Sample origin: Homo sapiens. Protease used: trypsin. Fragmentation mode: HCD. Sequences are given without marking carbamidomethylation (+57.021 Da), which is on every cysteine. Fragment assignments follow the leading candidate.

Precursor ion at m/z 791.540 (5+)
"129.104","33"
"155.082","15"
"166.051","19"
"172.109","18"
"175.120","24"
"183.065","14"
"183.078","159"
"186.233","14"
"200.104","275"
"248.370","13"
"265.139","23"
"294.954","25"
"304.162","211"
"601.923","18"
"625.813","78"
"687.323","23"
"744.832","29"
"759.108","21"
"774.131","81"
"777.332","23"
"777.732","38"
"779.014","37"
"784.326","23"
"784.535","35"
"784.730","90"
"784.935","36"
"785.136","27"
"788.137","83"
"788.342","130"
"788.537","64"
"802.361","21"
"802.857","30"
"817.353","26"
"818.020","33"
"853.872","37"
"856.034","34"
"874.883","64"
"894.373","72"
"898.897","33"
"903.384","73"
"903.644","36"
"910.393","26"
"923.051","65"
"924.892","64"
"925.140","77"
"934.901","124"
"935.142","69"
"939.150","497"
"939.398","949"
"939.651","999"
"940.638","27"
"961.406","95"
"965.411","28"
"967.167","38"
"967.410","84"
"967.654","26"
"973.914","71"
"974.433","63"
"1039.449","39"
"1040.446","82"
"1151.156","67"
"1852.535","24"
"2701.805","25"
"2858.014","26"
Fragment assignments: 175.120 (y1 +R) | 304.162 (y2 +E) | 687.323 (y11 2+) | 744.832 (y12 2+ +D) | 802.361 (y13 2+ +D) | 973.914 (y16 2+ +QNT) | 1039.449 (y17 2+ +M) | 779.014 (y19 3+ +EK) | 817.353 (y20 3+ +D) | 923.051 (y23 3+ +SDD) | 200.104 (b2 +AQ) | 965.411 (y16-NH3 2+) | 183.078 (b2-NH3) | 172.109 (a2) | 802.857 (y13 2+ 13C)
First choice: AQGSDEDKLQNSDDDEKMQNTDDEERPQLSDDER isolated at M+1 (0.45); else AQGSDEDKLQN[+0.9840]SDDDEKMQNTDDEERPQLSDDER (0.20); else AQGSDEDKLQ[+0.9840]NSDDDEKMQNTDDEERPQLSDDER (0.15); else AQGSDEDKLQNSDDDEKMQN[+0.9840]TDDEERPQLSDDER (0.05)
Source protein: RNA polymerase-associated protein LEO1 (LEO1, Q8WVC0)
Position in protein: 168-201